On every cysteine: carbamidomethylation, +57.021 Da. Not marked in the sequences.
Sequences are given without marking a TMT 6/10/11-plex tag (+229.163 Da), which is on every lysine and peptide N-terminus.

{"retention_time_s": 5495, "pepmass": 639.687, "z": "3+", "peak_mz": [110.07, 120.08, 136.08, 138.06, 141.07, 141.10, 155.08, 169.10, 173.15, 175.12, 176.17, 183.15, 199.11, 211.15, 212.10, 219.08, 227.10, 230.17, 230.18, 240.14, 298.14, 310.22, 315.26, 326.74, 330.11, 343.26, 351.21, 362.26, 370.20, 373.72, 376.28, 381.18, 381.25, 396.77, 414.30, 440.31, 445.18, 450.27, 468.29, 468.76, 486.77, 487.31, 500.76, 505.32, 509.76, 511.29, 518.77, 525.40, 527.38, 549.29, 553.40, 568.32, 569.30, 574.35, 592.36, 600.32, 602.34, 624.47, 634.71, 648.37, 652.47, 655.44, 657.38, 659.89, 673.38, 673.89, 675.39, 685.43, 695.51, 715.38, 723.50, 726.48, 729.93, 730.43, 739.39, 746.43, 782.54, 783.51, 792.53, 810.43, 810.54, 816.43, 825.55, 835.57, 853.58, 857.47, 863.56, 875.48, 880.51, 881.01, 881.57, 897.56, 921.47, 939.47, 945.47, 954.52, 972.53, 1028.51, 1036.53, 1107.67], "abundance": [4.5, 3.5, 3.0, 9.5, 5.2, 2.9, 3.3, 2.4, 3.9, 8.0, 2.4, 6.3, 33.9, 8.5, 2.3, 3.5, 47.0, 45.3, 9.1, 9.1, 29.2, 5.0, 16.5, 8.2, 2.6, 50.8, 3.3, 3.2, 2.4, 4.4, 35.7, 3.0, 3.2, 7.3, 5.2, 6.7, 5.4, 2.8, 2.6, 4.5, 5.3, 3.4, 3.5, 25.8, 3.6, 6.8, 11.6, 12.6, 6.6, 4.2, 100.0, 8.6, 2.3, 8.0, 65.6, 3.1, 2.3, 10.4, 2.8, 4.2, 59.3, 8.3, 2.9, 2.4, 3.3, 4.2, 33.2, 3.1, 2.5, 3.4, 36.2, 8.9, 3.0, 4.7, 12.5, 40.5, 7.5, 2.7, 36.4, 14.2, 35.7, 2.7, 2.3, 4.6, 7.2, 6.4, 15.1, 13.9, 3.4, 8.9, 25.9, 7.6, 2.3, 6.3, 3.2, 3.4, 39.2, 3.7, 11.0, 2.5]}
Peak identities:
* 175.12 = y1
* 230.17 = intact tag
* 315.26 = a1
* 343.26 = b1
* 414.30 = b2
* 527.38 = b3
* 655.44 = b4
* 715.38 = y6
* 726.48 = b5
* 816.43 = y7
* 825.55 = b6
* 945.47 = y8
* 1028.51 = y9-CH4SO
Proposed peptide: IALQAVM[Oxidation]ETSLENPR
Certainty: good
Calculated monoisotopic mass: 1916.0240 Da
Bond coverage: 10 of 14
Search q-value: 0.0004
Species: Desulfitobacterium hafniense
Residues whose order the peaks leave open: S10-P14
Apparently also in the isolation window: LPLVASAPEAM[Oxidation]SEK, 3+, precursor 639.70. Ions: y1 376.28, b2 440.31, y2 505.32, b3 553.40, y3 592.36, b4 652.47, b5 723.50, y4 739.39, y5 810.43, b6 810.54, b7 881.57, y6 939.47, y7 1036.53, b9 1107.67

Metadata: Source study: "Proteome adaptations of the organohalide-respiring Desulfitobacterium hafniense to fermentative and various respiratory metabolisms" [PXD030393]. Sample origin: Desulfitobacterium hafniense DCB-2. Proteolytic enzyme: trypsin. Mass spectrometer: Orbitrap Fusion Lumos. Fragmentation method: HCD.